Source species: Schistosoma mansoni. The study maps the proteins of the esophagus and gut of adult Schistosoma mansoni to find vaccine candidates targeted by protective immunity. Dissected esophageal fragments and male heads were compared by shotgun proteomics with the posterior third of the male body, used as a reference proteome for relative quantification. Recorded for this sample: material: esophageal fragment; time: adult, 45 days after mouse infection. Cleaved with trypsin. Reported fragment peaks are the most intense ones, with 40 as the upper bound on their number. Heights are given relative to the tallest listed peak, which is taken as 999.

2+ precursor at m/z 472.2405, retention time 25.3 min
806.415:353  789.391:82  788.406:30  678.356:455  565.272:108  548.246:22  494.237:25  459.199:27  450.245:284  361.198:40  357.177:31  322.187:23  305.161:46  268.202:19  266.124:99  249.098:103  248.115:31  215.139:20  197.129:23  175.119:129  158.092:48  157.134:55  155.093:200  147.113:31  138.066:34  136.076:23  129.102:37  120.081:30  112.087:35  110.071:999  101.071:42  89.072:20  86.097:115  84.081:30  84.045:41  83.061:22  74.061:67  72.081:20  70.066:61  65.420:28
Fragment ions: 84.045 [immonium Q-NH3] | 86.097 [immonium L/I] | 101.071 [immonium Q] | 110.071 [immonium H] | 112.087 [immonium R-NH3] | 120.081 [immonium F] | 158.092 [y1-NH3] | 175.119 [y1] | 248.115 [b2-H2O] | 249.098 [b2-NH3] | 266.124 [b2] | 305.161 [y2-NH3] | 322.187 [y2] | 357.177 [internal-QLD] | 361.198 [b3-H2O] | 450.245 [y3] | 494.237 [b4] | 548.246 [y4-NH3] | 565.272 [y4] | 678.356 [y5] | 788.406 [y6-H2O] | 789.391 [y6-NH3] | 806.415 [y6]
Putative peptide: HQLDQFR (confidence 99%)
Elemental formula: C41H62N14O12
Share of listed intensity explained: 82%
Backbone bonds with an ion: 6 of 6
Precursor neutral mass: 942.466 Da